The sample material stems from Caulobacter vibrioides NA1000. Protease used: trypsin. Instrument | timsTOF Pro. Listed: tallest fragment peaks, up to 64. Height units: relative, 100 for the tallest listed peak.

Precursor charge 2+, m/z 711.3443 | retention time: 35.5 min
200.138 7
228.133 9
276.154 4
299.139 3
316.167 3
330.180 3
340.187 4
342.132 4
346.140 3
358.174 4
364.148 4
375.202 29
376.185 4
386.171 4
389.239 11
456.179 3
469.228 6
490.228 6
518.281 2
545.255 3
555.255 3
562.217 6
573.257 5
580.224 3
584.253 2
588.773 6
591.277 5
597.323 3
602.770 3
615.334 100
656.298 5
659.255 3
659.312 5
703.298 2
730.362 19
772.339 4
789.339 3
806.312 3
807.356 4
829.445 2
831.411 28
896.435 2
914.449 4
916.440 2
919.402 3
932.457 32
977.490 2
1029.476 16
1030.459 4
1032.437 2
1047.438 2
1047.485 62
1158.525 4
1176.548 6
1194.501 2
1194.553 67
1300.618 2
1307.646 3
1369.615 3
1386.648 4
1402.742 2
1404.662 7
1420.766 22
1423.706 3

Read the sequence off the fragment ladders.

The precursor is at m/z 711.3443, its charge is 2+, and its neutral mass is 1420.674 Da.

Reading from the C-terminal end, the y series starts at water plus a proton (19.018):
y2 276.154: +257.136 = tentatively A + W, or E + K, or R + T, order unknown
y3 389.239: +113.085 = L/I
y4 518.281: +129.042 = E
y5 615.334: +97.053 = P
y6 730.362: +115.028 = D
y7 831.411: +101.049 = T
y8 932.457: +101.046 = T
y9 1047.485: +115.028 = D
y10 1194.553: +147.068 = F
y11 1307.646: +113.093 = L/I
Going from the last y ion to the whole peptide (MH+): 114.04 = N

b series from the N-terminal end, starting value H+ (1.007):
b2 228.133: +227.126 = tentatively A + R, or L/I + N, or Q + V, order unknown
b3 375.202: +147.069 = F
b4 490.228: +115.026 = D
b5 591.277: +101.049 = T
b7 807.356: +216.079 = tentatively D + T, or E + S, order unknown

That gives NLFDTTDPEL<257.136>; these steps do not settle the rest. I and L are not distinguished.

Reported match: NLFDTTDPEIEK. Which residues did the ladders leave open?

257.136 = EK (calculated 257.138)
The peptide's calculated mass is 1420.672 Da.

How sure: 99%
What each peak is: [(615.334, "y(5)"), (1194.553, "y(10)"), (1047.485, "y(9)"), (932.457, "y(8)"), (375.202, "b(3)"), (831.411, "y(7)"), (730.362, "y(6)"), (1029.476, "y(9)-H2O"), (389.239, "y(3)"), (228.133, "b(2)"), (200.138, "a(2)"), (588.773, "y(10)-H2O^2+"), (1176.548, "y(10)-H2O"), (469.228, "int(PEIE)"), (490.228, "b(4)"), (591.277, "b(5)"), (914.449, "y(8)-H2O"), (340.187, "int(PEI)"), (1030.459, "y(9)-NH3"), (358.174, "b(3)-NH3"), (276.154, "y(2)"), (364.148, "int(FDT)"), (807.356, "b(7)"), (342.132, "int(DPE)"), (376.185, "int(LFD)"), (1307.646, "y(11)"), (597.323, "y(5)-H2O"), (789.339, "b(7)-H2O"), (346.140, "int(FDT-H2O)"), (518.281, "y(4)")]